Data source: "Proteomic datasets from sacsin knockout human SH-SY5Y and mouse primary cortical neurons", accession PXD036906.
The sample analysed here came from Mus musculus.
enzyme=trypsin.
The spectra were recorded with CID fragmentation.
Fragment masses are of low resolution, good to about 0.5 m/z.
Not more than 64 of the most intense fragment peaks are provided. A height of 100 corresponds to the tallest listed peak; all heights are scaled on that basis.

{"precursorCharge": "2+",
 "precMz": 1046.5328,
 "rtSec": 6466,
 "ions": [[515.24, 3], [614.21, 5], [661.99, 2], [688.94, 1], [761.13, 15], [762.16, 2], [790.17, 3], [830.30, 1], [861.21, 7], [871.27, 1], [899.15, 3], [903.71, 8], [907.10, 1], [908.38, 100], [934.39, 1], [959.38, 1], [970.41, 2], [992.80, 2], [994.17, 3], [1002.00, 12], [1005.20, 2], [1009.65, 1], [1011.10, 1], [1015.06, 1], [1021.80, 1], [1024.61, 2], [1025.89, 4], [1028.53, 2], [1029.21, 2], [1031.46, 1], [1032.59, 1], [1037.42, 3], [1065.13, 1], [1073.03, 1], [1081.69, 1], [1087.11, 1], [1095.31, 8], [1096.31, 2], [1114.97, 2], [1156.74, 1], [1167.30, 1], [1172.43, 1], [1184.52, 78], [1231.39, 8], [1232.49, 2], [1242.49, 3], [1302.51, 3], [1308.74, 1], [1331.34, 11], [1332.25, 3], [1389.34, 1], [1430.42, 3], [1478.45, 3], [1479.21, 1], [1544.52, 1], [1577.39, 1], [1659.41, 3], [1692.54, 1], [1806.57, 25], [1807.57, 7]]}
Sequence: [TMT6plex]-AVDVFFPPEAQNDFPVA
Confidence in the match: 99%
Calculated mass: 2091.0516 Da | Precursor mass error: -0.3 ppm | Intensity explained: 77% | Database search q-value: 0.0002 | Measured neutral mass: 2091.051 Da | Peptide ends: one end was not made by the enzyme | Residues the ladder does not order: A1-D3, P8-E9, N12-D13, P15-A17
What each peak is: 515.24 = b3, 614.21 = b4, 761.13 = b5, 762.16 = b5 13C, 790.17 = y7, 861.21 = y8, 908.38 = b6, 1005.20 = b7, 1037.42 = prec-H2O^2+, 1184.52 = y11, 1231.39 = b9, 1232.49 = b9 13C, 1302.51 = b10, 1331.34 = y12, 1332.25 = y12 13C, 1430.42 = b11, 1478.45 = y13, 1659.41 = b13, 1806.57 = b14, 1807.57 = b14 13C